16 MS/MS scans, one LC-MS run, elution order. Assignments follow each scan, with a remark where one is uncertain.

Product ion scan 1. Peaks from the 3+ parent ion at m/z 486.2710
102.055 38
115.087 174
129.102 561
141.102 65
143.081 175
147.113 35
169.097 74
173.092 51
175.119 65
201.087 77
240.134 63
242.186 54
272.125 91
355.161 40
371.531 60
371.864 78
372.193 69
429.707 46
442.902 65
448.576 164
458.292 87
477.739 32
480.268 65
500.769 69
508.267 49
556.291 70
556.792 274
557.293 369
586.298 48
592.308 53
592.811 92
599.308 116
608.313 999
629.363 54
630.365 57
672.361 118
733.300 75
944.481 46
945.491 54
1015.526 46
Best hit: LKTNSANSNPVRR - high, 90%
PTMs: none
Calculated monoisotopic mass: 1455.7906 Da
Mass error: +0.4 ppm
Cleavages seen: 5 of 12
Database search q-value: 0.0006
Observed mass: 1455.791 Da
Residues whose order the peaks leave open: S5-R12
Assignments:
102.055 38 ?
115.087 174 ?
129.102 561 ?
141.102 65 ?
143.081 175 ?
147.113 35 ?
169.097 74 ?
173.092 51 ?
175.119 65 y1
201.087 77 ?
240.134 63 ?
242.186 54 b2
272.125 91 ?
355.161 40 ?
371.531 60 ?
371.864 78 ?
372.193 69 y10^3
429.707 46 ?
442.902 65 ?
448.576 164 y12^3
458.292 87 ?
477.739 32 ?
480.268 65 precursor-H2O^3
500.769 69 y9^2
508.267 49 ?
556.291 70 ?
556.792 274 ?
557.293 369 ?
586.298 48 ?
592.308 53 ?
592.811 92 ?
599.308 116 y11-H2O^2
608.313 999 y11^2
629.363 54 ?
630.365 57 ?
672.361 118 y12^2
733.300 75 ?
944.481 46 ?
945.491 54 ?
1015.526 46 ?

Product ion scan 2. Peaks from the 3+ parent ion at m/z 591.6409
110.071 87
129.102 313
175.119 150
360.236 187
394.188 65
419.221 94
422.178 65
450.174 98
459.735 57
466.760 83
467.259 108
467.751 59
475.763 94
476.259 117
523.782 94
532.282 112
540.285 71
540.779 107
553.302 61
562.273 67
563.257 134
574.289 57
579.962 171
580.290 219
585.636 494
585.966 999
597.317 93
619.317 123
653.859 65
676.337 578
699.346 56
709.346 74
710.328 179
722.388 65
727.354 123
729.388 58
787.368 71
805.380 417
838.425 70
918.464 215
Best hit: QSNHLFKLEGSGDGKR - very high, 99%
PTMs: none
Calculated monoisotopic mass: 1771.8965 Da
Mass error: +2.4 ppm
Cleavages seen: 11 of 15
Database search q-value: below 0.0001
Observed mass: 1771.901 Da
Residues whose order the peaks leave open: Q1-N3, G12-D13, G14-K15
Assignments:
110.071 87 imm(H)
129.102 313 ?
175.119 150 y1
360.236 187 y3
394.188 65 y8-H2O^2
419.221 94 b7-H2O^2
422.178 65 ?
450.174 98 b4-NH3
459.735 57 y9^2
466.760 83 ?
467.259 108 ?
467.751 59 ?
475.763 94 b8-H2O^2
476.259 117 b8-NH3^2
523.782 94 y10^2
532.282 112 y5
540.285 71 b9-H2O^2
540.779 107 b9-NH3^2
553.302 61 ?
562.273 67 b5-H2O
563.257 134 b5-NH3
574.289 57 ?
579.962 171 ?
580.290 219 ?
585.636 494 precursor-H2O^3
585.966 999 precursor-NH3^3
597.317 93 y11^2
619.317 123 y6
653.859 65 y12^2
676.337 578 y7
699.346 56 ?
709.346 74 b6-H2O
710.328 179 b6-NH3
722.388 65 y13^2
727.354 123 b6
729.388 58 ?
787.368 71 y8-H2O
805.380 417 y8
838.425 70 b7-NH3
918.464 215 y9

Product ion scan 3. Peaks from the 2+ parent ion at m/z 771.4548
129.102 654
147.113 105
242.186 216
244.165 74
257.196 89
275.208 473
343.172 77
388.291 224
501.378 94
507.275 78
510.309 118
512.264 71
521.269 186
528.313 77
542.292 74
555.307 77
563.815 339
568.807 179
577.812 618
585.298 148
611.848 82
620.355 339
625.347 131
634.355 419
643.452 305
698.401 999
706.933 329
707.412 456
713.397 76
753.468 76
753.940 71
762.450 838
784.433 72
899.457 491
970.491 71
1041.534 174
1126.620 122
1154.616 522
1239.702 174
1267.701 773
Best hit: EGRIEKADAALLKK - very high, 99%
PTMs: none
Calculated monoisotopic mass: 1540.8937 Da
Mass error: +0.9 ppm
Cleavages seen: 11 of 13
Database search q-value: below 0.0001
Observed mass: 1540.895 Da
Residues whose order the peaks leave open: G2-R3, I4-E5
Assignments:
129.102 654 y1-H2O
147.113 105 y1
242.186 216 internal-LK
244.165 74 ?
257.196 89 y2-H2O
275.208 473 y2
343.172 77 b3
388.291 224 y3
501.378 94 y4
507.275 78 ?
510.309 118 ?
512.264 71 b10-H2O^2
521.269 186 b10^2
528.313 77 ?
542.292 74 ?
555.307 77 ?
563.815 339 ?
568.807 179 b11-H2O^2
577.812 618 b11^2
585.298 148 b5
611.848 82 ?
620.355 339 ?
625.347 131 b12-H2O^2
634.355 419 b12^2
643.452 305 y6
698.401 999 b13^2
706.933 329 y13^2
707.412 456 ?
713.397 76 b6
753.468 76 ?
753.940 71 ?
762.450 838 precursor-H2O^2
784.433 72 b7
899.457 491 b8
970.491 71 b9
1041.534 174 b10
1126.620 122 a11
1154.616 522 b11
1239.702 174 a12
1267.701 773 b12

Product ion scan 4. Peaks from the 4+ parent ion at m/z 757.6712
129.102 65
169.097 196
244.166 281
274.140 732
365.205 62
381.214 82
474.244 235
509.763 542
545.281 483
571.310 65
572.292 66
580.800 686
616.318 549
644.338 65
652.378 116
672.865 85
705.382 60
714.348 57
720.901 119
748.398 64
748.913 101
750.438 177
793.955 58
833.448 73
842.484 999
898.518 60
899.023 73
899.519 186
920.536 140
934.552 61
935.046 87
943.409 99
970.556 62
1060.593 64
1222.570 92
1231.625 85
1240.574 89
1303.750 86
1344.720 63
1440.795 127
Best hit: RHAPATAQNAAAAIPSPVPATRPAQAPAVPK - high, 90%
PTMs: none
Calculated monoisotopic mass: 3026.6526 Da
Mass error: +1.0 ppm
Cleavages seen: 12 of 30
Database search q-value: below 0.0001
Observed mass: 3026.656 Da
Residues whose order the peaks leave open: R1-A3, P4-A7, Q8-N9, P17-V18, P19-V29, P30-K31
Assignments:
129.102 65 y1-H2O
169.097 196 internal-AP
244.166 281 y2
274.140 732 ?
365.205 62 b3
381.214 82 internal-PSPV
474.244 235 b9^2
509.763 542 b10^2
545.281 483 b11^2
571.310 65 ?
572.292 66 b12-NH3^2
580.800 686 b12^2
616.318 549 b13^2
644.338 65 ?
652.378 116 y13^2
672.865 85 b14^2
705.382 60 b7
714.348 57 ?
720.901 119 ?
748.398 64 ?
748.913 101 ?
750.438 177 y15^2
793.955 58 y16^2
833.448 73 ?
842.484 999 y17^2
898.518 60 ?
899.023 73 y18^2
899.519 186 ?
920.536 140 ?
934.552 61 ?
935.046 87 ?
943.409 99 ?
970.556 62 ?
1060.593 64 ?
1222.570 92 ?
1231.625 85 b13
1240.574 89 ?
1303.750 86 y13
1344.720 63 b14
1440.795 127 ?
Apparently also in the isolation window: QNPASSQETPSIPAS (2+), giving y3 274.140, y6 571.310, b9 943.409, b12 1240.574

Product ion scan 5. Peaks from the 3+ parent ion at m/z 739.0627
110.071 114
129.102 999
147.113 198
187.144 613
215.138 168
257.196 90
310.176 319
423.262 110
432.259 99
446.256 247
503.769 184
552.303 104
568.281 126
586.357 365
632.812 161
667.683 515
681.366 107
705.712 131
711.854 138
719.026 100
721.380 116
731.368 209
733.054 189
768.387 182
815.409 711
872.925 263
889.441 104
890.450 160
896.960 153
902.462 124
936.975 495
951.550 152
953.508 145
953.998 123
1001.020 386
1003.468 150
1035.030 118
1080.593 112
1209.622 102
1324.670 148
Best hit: TLKKDPAHDEESALKEIYK - very high, 99%
PTMs: none
Calculated monoisotopic mass: 2214.1532 Da
Mass error: +5.9 ppm
Cleavages seen: 15 of 18
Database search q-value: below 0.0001
Observed mass: 2214.166 Da
Residues whose order the peaks leave open: T1-L2, P6-A7, S12-A13
Assignments:
110.071 114 imm(H)
129.102 999 y1-H2O
147.113 198 y1
187.144 613 a2
215.138 168 b2
257.196 90 internal-KK
310.176 319 y2
423.262 110 y3
432.259 99 ?
446.256 247 b8^2
503.769 184 b9^2
552.303 104 y4
568.281 126 ?
586.357 365 b5
632.812 161 b11^2
667.683 515 y17^3
681.366 107 ?
705.712 131 ?
711.854 138 b13^2
719.026 100 ?
721.380 116 ?
731.368 209 y12^2
733.054 189 precursor-H2O^3
768.387 182 b14^2
815.409 711 y14^2
872.925 263 y15^2
889.441 104 ?
890.450 160 ?
896.960 153 b16^2
902.462 124 ?
936.975 495 y16^2
951.550 152 y8
953.508 145 b17^2
953.998 123 ?
1001.020 386 y17^2
1003.468 150 ?
1035.030 118 b18^2
1080.593 112 y9
1209.622 102 y10
1324.670 148 y11

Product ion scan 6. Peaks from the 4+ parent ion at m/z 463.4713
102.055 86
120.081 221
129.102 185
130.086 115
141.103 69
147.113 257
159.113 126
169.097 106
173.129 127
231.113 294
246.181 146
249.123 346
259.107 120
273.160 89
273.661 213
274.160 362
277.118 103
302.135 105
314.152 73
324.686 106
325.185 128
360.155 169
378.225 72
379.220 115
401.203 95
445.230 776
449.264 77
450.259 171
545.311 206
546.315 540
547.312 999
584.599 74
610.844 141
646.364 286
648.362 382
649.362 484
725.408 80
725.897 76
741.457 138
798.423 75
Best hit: VFGDHYVRDFSEHSR - low, 60%; anything else - low, 40%
Observed mass: 1849.856 Da
Assignments:
102.055 86 imm(E)
120.081 221 imm(F)
129.102 185 ?
130.086 115 ?
141.103 69 ?
147.113 257 ?
159.113 126 ?
169.097 106 ?
173.129 127 ?
231.113 294 ?
246.181 146 ?
249.123 346 ?
259.107 120 ?
273.160 89 ?
273.661 213 ?
274.160 362 ?
277.118 103 ?
302.135 105 ?
314.152 73 ?
324.686 106 ?
325.185 128 ?
360.155 169 b6^2
378.225 72 ?
379.220 115 ?
401.203 95 ?
445.230 776 ?
449.264 77 ?
450.259 171 ?
545.311 206 ?
546.315 540 ?
547.312 999 ?
584.599 74 y14^3
610.844 141 ?
646.364 286 ?
648.362 382 ?
649.362 484 ?
725.408 80 ?
725.897 76 ?
741.457 138 ?
798.423 75 ?

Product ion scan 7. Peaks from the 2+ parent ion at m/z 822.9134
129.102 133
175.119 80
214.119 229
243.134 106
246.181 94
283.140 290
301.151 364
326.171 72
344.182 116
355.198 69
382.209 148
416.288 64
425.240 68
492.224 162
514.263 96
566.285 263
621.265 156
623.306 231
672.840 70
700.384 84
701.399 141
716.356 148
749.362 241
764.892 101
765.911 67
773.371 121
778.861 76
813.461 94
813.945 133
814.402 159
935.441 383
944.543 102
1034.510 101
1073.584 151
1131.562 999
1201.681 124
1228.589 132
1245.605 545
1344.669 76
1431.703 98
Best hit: VNSVNPVWKEGMER - very high, 99%
PTMs: none
Calculated monoisotopic mass: 1643.8090 Da
Mass error: +2.0 ppm
Cleavages seen: 11 of 13
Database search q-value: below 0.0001
Observed mass: 1643.812 Da
Residues whose order the peaks leave open: G11-E13
Assignments:
129.102 133 ?
175.119 80 y1
214.119 229 b2
243.134 106 ?
246.181 94 ?
283.140 290 b3-H2O
301.151 364 b3
326.171 72 ?
344.182 116 ?
355.198 69 ?
382.209 148 b4-H2O
416.288 64 ?
425.240 68 ?
492.224 162 y4
514.263 96 b5
566.285 263 y9^2
621.265 156 y5
623.306 231 y10^2
672.840 70 y11^2
700.384 84 ?
701.399 141 ?
716.356 148 y12^2
749.362 241 y6
764.892 101 ?
765.911 67 ?
773.371 121 y13^2
778.861 76 ?
813.461 94 ?
813.945 133 ?
814.402 159 precursor-NH3^2
935.441 383 y7
944.543 102 ?
1034.510 101 y8
1073.584 151 ?
1131.562 999 y9
1201.681 124 ?
1228.589 132 y10-NH3
1245.605 545 y10
1344.669 76 y11
1431.703 98 y12

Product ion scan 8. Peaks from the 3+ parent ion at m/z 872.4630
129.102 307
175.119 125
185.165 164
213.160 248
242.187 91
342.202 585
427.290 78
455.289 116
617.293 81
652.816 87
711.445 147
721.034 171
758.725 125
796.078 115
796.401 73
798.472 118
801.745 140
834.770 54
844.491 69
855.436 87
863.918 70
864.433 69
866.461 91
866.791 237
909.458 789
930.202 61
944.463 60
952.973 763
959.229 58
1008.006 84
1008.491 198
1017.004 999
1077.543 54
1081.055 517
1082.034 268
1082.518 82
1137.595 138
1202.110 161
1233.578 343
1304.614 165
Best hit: IVEIKQSPGSGYAAAGRAEIFASHR - high, 90%
PTMs: none
Calculated monoisotopic mass: 2614.3616 Da
Mass error: +2.1 ppm
Cleavages seen: 8 of 24
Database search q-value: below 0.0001
Observed mass: 2614.367 Da
Residues whose order the peaks leave open: P8-H24
Assignments:
129.102 307 ?
175.119 125 y1
185.165 164 a2
213.160 248 b2
242.187 91 internal-IK
342.202 585 b3
427.290 78 a4
455.289 116 b4
617.293 81 ?
652.816 87 ?
711.445 147 b6
721.034 171 ?
758.725 125 ?
796.078 115 ?
796.401 73 ?
798.472 118 b7
801.745 140 y23^3
834.770 54 y24^3
844.491 69 ?
855.436 87 ?
863.918 70 ?
864.433 69 ?
866.461 91 precursor-H2O^3
866.791 237 precursor-NH3^3
909.458 789 y18^2
930.202 61 ?
944.463 60 y19-NH3^2
952.973 763 y19^2
959.229 58 ?
1008.006 84 y20-H2O^2
1008.491 198 y20-NH3^2
1017.004 999 y20^2
1077.543 54 ?
1081.055 517 y21^2
1082.034 268 ?
1082.518 82 ?
1137.595 138 y22^2
1202.110 161 y23^2
1233.578 343 ?
1304.614 165 ?

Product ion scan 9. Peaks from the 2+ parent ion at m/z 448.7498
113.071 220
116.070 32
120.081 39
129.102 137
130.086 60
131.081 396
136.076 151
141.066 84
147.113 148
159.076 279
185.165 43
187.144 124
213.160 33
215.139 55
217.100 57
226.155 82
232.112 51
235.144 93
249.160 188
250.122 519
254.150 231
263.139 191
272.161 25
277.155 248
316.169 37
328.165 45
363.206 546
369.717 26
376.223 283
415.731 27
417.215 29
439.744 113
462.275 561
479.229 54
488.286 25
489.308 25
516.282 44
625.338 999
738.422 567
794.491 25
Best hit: GTLYVICK - very high, 99%
PTMs: none
Calculated monoisotopic mass: 895.4837 Da
Mass error: +1.5 ppm
Cleavages seen: 6 of 7
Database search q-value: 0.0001
Observed mass: 895.485 Da
Residues whose order the peaks leave open: G1-T2
Assignments:
113.071 220 ?
116.070 32 ?
120.081 39 ?
129.102 137 y1-H2O
130.086 60 y1-NH3
131.081 396 a2
136.076 151 imm(Y)
141.066 84 b2-H2O
147.113 148 y1
159.076 279 b2
185.165 43 internal-VI-CO
187.144 124 internal-TL-CO
213.160 33 internal-VI
215.139 55 internal-TL
217.100 57 internal-IC
226.155 82 ?
232.112 51 y2-H2O
235.144 93 internal-YV-CO
249.160 188 internal-LY-CO
250.122 519 y2
254.150 231 b3-H2O
263.139 191 internal-YV
272.161 25 b3
277.155 248 internal-LY
316.169 37 internal-VIC
328.165 45 ?
363.206 546 y3
369.717 26 y6^2
376.223 283 internal-LYV
415.731 27 ?
417.215 29 b4-H2O
439.744 113 precursor-H2O^2
462.275 561 y4
479.229 54 internal-YVIC
488.286 25 ?
489.308 25 internal-LYVI
516.282 44 b5-H2O
625.338 999 y5
738.422 567 y6
794.491 25 ?

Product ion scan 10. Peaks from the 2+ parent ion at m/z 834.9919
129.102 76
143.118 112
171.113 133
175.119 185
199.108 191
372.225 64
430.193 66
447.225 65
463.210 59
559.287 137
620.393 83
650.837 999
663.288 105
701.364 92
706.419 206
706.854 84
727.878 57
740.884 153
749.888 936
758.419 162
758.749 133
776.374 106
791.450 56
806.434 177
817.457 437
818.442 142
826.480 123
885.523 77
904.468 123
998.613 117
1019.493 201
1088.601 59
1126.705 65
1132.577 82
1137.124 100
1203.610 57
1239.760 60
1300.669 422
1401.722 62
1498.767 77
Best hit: SNLDLKLNQLINKR - high, 90%
PTMs: none
Calculated monoisotopic mass: 1667.9683 Da
Mass error: +0.6 ppm
Cleavages seen: 5 of 13
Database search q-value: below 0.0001
Observed mass: 1667.969 Da
Residues whose order the peaks leave open: S1-D4, N8-K13
Assignments:
129.102 76 ?
143.118 112 ?
171.113 133 ?
175.119 185 y1
199.108 191 ?
372.225 64 ?
430.193 66 b4
447.225 65 ?
463.210 59 ?
559.287 137 ?
620.393 83 y10^2
650.837 999 ?
663.288 105 ?
701.364 92 ?
706.419 206 ?
706.854 84 ?
727.878 57 ?
740.884 153 ?
749.888 936 ?
758.419 162 ?
758.749 133 ?
776.374 106 ?
791.450 56 ?
806.434 177 ?
817.457 437 ?
818.442 142 ?
826.480 123 precursor-NH3^2
885.523 77 y7
904.468 123 ?
998.613 117 y8
1019.493 201 ?
1088.601 59 ?
1126.705 65 y9
1132.577 82 ?
1137.124 100 ?
1203.610 57 ?
1239.760 60 ?
1300.669 422 ?
1401.722 62 ?
1498.767 77 ?

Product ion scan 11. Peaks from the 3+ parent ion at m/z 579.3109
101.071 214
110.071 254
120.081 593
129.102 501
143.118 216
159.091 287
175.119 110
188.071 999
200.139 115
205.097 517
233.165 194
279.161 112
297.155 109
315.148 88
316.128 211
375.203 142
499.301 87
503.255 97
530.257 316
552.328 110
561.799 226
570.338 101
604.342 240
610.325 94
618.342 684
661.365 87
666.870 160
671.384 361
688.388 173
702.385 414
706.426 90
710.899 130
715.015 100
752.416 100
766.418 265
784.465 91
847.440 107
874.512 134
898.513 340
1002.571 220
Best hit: KADSGAPPLRELPAQW - high, 90%
PTMs: none
Calculated monoisotopic mass: 1734.9053 Da
Mass error: +3.2 ppm
Cleavages seen: 7 of 15
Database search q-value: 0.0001
Observed mass: 1734.911 Da
Residues whose order the peaks leave open: K1-A2, D3-A6, P7-E11
Assignments:
101.071 214 imm(Q)
110.071 254 ?
120.081 593 ?
129.102 501 ?
143.118 216 ?
159.091 287 imm(W)
175.119 110 ?
188.071 999 ?
200.139 115 b2
205.097 517 y1
233.165 194 ?
279.161 112 ?
297.155 109 b3-H2O
315.148 88 ?
316.128 211 y2-NH3
375.203 142 ?
499.301 87 ?
503.255 97 ?
530.257 316 b6
552.328 110 ?
561.799 226 b11^2
570.338 101 ?
604.342 240 ?
610.325 94 ?
618.342 684 b12^2
661.365 87 ?
666.870 160 b13^2
671.384 361 ?
688.388 173 ?
702.385 414 b14^2
706.426 90 internal-PPLREL
710.899 130 ?
715.015 100 ?
752.416 100 ?
766.418 265 b15^2
784.465 91 ?
847.440 107 ?
874.512 134 ?
898.513 340 ?
1002.571 220 ?

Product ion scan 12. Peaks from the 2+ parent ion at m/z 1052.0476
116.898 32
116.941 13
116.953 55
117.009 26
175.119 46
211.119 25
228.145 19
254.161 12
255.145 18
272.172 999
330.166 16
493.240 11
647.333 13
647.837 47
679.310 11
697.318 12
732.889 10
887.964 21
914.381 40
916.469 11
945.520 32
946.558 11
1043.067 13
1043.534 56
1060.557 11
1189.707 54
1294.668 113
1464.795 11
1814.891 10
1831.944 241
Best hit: ARPGGAPILLKDCYNFDPR - low, 60%; anything else - low, 40%
Observed mass: 2102.081 Da
Assignments:
116.898 32 ?
116.941 13 ?
116.953 55 ?
117.009 26 ?
175.119 46 y1
211.119 25 b2-NH3
228.145 19 b2
254.161 12 y2-H2O
255.145 18 y2-NH3
272.172 999 y2
330.166 16 ?
493.240 11 ?
647.333 13 ?
647.837 47 ?
679.310 11 ?
697.318 12 ?
732.889 10 ?
887.964 21 ?
914.381 40 y7
916.469 11 b17^2
945.520 32 ?
946.558 11 ?
1043.067 13 ?
1043.534 56 precursor-NH3^2
1060.557 11 ?
1189.707 54 b12
1294.668 113 ?
1464.795 11 ?
1814.891 10 b17-NH3
1831.944 241 ?

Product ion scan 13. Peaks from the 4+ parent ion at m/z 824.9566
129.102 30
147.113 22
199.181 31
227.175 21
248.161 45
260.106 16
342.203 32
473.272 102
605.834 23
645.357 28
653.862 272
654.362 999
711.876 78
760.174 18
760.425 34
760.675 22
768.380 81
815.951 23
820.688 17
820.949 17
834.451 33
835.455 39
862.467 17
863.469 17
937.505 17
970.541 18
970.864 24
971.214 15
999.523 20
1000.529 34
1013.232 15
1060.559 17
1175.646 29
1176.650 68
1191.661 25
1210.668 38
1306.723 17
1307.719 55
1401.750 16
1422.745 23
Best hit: MQKVNVNTPITITGRHVEVTDAIREFVTK - low, 60%; anything else - low, 40%
Observed mass: 3295.797 Da
Assignments:
129.102 30 y1-H2O
147.113 22 y1
199.181 31 ?
227.175 21 ?
248.161 45 y2
260.106 16 b2
342.203 32 ?
473.272 102 ?
605.834 23 ?
645.357 28 ?
653.862 272 ?
654.362 999 ?
711.876 78 ?
760.174 18 y27^4
760.425 34 y27^4+i
760.675 22 y27^4+2i
768.380 81 ?
815.951 23 ?
820.688 17 precursor-NH3^4
820.949 17 ?
834.451 33 ?
835.455 39 ?
862.467 17 ?
863.469 17 ?
937.505 17 y25^3
970.541 18 y26^3
970.864 24 ?
971.214 15 ?
999.523 20 ?
1000.529 34 ?
1013.232 15 y27^3
1060.559 17 ?
1175.646 29 ?
1176.650 68 ?
1191.661 25 y21^2
1210.668 38 ?
1306.723 17 ?
1307.719 55 ?
1401.750 16 ?
1422.745 23 ?
Apparently also in the isolation window: LLDPPLHEFLPQTK (2+), giving b2 227.175, b3 342.203, y4 473.272, y7 862.467, y8 999.523, b10 1175.646, y11 1306.723

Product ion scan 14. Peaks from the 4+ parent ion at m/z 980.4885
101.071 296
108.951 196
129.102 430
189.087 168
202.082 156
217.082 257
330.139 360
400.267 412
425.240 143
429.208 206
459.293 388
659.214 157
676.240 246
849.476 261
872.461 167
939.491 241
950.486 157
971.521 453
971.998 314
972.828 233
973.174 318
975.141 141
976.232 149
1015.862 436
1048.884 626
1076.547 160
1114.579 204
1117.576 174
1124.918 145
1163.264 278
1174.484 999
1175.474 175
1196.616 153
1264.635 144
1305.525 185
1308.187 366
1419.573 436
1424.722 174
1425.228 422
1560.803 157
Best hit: SEDTNEVVETTVSTTAQHEYGAAQIDKLEGLEAVRK - high, 90%
PTMs: none
Calculated monoisotopic mass: 3917.9130 Da
Mass error: +3.0 ppm
Cleavages seen: 10 of 35
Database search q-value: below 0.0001
Observed mass: 3917.925 Da
Residues whose order the peaks leave open: S1-E2, T4-N5, T10-V12, T14-Y20, G21-K36
Assignments:
101.071 296 imm(Q)
108.951 196 ?
129.102 430 y1-H2O
189.087 168 a2
202.082 156 ?
217.082 257 b2
330.139 360 ?
400.267 412 ?
425.240 143 ?
429.208 206 ?
459.293 388 ?
659.214 157 b6-NH3
676.240 246 b6
849.476 261 y16^2
872.461 167 y24^3
939.491 241 ?
950.486 157 ?
971.521 453 ?
971.998 314 ?
972.828 233 y27^3
973.174 318 ?
975.141 141 ?
976.232 149 precursor-NH3^4
1015.862 436 y28^3
1048.884 626 y29^3
1076.547 160 ?
1114.579 204 ?
1117.576 174 ?
1124.918 145 y31^3
1163.264 278 ?
1174.484 999 ?
1175.474 175 ?
1196.616 153 y33^3
1264.635 144 y23^2
1305.525 185 ?
1308.187 366 y24^2
1419.573 436 ?
1424.722 174 ?
1425.228 422 ?
1560.803 157 ?

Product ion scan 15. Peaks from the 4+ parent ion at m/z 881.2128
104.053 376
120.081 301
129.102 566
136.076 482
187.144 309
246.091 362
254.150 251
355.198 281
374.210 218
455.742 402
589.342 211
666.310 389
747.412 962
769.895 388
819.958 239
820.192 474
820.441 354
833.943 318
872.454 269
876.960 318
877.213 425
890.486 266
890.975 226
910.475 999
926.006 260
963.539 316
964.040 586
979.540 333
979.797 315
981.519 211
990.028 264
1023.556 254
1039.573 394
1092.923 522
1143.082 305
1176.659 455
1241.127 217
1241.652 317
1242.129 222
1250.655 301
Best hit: MNPNDGRVVSNFIVQALKGEDITIYGTGKQTR - high, 90%
PTMs: none
Calculated monoisotopic mass: 3520.8097 Da
Mass error: +3.5 ppm
Cleavages seen: 13 of 31
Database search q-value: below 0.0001
Observed mass: 3520.822 Da
Residues whose order the peaks leave open: M1-N2, P3-F12, G19-D21, I22-T23, G26-T27, G28-R32
Assignments:
104.053 376 imm(M)
120.081 301 imm(F)
129.102 566 ?
136.076 482 imm(Y)
187.144 309 ?
246.091 362 b2
254.150 251 ?
355.198 281 ?
374.210 218 y7^2
455.742 402 y8^2
589.342 211 y5
666.310 389 b12^2
747.412 962 y7
769.895 388 y14^2
819.958 239 ?
820.192 474 ?
820.441 354 ?
833.943 318 y15^2
872.454 269 ?
876.960 318 precursor-NH3^4
877.213 425 precursor-NH3^4+i
890.486 266 y16^2
890.975 226 ?
910.475 999 y8
926.006 260 y17^2
963.539 316 ?
964.040 586 ?
979.540 333 ?
979.797 315 ?
981.519 211 y18-NH3^2
990.028 264 y18^2
1023.556 254 y9
1039.573 394 y19^2
1092.923 522 y30^3
1143.082 305 b21^2
1176.659 455 ?
1241.127 217 b23-H2O^2
1241.652 317 ?
1242.129 222 ?
1250.655 301 ?

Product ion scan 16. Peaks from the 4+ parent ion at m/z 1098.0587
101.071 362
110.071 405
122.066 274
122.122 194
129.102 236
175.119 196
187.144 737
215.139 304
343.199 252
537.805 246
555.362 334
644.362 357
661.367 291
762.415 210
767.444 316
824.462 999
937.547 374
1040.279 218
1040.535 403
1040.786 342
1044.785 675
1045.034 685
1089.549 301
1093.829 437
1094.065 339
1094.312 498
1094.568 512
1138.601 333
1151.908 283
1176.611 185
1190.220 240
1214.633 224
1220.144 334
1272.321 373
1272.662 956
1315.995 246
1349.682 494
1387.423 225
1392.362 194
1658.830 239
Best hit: TLQTMSSIDQMLNRNEQANMLLQRAVDAAAHLGPDALPVR - high, 90%
PTMs: none
Calculated monoisotopic mass: 4388.2151 Da
Mass error: -2.2 ppm
Cleavages seen: 12 of 39
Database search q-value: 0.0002
Observed mass: 4388.206 Da
Residues whose order the peaks leave open: T1-L2, S6-I8, D9-D27, P34-D35, A36-V39
Assignments:
101.071 362 imm(Q)
110.071 405 imm(H)
122.066 274 ?
122.122 194 ?
129.102 236 ?
175.119 196 y1
187.144 737 a2
215.139 304 b2
343.199 252 b3
537.805 246 y10^2
555.362 334 y5
644.362 357 y13^2
661.367 291 ?
762.415 210 ?
767.444 316 y7
824.462 999 y8
937.547 374 y9
1040.279 218 ?
1040.535 403 ?
1040.786 342 ?
1044.785 675 ?
1045.034 685 ?
1089.549 301 ?
1093.829 437 ?
1094.065 339 ?
1094.312 498 ?
1094.568 512 ?
1138.601 333 ?
1151.908 283 ?
1176.611 185 y32^3
1190.220 240 ?
1214.633 224 ?
1220.144 334 ?
1272.321 373 y35^3
1272.662 956 y35^3+i
1315.995 246 y36^3
1349.682 494 y37^3
1387.423 225 ?
1392.362 194 y38^3
1658.830 239 ?

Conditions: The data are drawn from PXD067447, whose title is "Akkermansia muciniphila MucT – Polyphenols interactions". Sample source (organism): Akkermansia muciniphila ATCC BAA-835. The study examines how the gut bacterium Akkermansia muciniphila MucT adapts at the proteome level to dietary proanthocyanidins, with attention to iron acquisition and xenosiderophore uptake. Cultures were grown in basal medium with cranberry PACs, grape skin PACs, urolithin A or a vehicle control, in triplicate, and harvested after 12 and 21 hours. The protein sample was treated with trypsin for digestion. Fragmentation was carried out by HCD, with Orbitrap Exploris 480 as the instrument.